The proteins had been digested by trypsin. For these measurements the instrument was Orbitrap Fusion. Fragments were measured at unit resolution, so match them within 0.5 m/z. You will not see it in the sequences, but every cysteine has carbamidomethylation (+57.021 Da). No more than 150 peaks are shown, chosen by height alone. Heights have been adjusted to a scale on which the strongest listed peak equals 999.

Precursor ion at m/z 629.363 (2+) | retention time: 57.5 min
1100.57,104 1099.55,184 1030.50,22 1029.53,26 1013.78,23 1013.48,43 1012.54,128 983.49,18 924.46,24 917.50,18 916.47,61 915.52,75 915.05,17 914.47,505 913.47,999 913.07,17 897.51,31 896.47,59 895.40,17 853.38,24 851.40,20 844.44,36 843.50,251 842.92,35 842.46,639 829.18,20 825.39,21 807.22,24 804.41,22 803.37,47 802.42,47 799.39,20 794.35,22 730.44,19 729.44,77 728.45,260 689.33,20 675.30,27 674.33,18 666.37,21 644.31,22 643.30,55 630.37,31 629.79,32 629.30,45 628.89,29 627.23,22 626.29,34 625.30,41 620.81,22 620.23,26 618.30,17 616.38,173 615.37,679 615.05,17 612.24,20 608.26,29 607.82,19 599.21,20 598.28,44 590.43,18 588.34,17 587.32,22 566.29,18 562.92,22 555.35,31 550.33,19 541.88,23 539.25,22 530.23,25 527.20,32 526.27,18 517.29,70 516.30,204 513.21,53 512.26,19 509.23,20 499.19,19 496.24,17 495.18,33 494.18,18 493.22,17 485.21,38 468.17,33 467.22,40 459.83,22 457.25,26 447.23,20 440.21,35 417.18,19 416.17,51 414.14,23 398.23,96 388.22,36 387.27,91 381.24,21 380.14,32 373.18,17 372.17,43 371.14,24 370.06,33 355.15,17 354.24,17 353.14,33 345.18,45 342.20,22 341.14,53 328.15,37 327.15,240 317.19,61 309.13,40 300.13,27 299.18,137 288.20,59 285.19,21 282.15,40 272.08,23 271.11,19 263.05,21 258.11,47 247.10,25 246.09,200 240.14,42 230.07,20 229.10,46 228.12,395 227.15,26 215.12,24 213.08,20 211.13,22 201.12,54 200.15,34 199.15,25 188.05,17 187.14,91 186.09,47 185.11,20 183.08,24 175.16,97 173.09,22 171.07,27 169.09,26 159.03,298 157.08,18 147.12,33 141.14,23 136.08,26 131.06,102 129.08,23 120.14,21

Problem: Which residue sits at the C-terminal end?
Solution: Arginine, R.

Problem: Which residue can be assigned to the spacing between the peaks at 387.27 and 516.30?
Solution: Observed 129.03, residue mass 129.04, matched to glutamate (E).

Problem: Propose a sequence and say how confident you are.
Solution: SASVANIVEVLR (confidence 99%)

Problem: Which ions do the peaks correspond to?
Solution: y1 (175.16), y2 (288.20), y3 (387.27), y4 (516.30), y5 (615.37), y6 (728.45), y7 (842.46), y8 (913.47), y9 (1012.54), y10 (1099.55), b2 (159.03), b3 (246.09), b4 (345.18), b5 (416.17), b6 (530.23), b7 (643.30), y8-NH3 (896.47), b2-H2O (141.14), b3-H2O (228.12), b4-H2O (327.15), b5-H2O (398.23), b6-NH3 (513.21), b7-H2O (625.30), b9-H2O (853.38), a2 (131.06), a4 (317.19), b5 13C (417.18), y4 13C (517.29), y5 13C (616.38), b7 13C (644.31), y6 13C (729.44), y8-NH3 13C (897.51), y8 13C (914.47), y9 13C (1013.48), y10 13C (1100.57)

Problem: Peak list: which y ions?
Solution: y1, y2, y3, y4, y5, y6, y7, y8, y9 and y10.

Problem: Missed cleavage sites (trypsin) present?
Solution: Zero.